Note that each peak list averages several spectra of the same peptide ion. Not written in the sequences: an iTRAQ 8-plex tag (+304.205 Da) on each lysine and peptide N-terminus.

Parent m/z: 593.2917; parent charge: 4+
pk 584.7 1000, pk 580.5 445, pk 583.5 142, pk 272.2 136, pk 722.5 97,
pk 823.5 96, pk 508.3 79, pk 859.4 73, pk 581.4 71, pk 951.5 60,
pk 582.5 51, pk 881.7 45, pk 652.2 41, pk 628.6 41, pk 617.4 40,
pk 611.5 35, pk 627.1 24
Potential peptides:
- HTPGTFTNQMQTSFSEPR, probability 90%
Monoisotopic mass: 2369.1377 Da; Cleavages seen: 4 of 17; Order taken from the database: H1-M10, S13-E16, P17-R18
Assigned peaks: 272.2 -> y2 | 617.4 -> y5-H2O | 722.5 -> y6 | 823.5 -> y7 | 859.4 -> b13-H2O(2+) | 951.5 -> y8

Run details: Source species: Arabidopsis thaliana. The fragments were produced by CID. Fragments were measured at unit resolution, so match them within 0.5 m/z.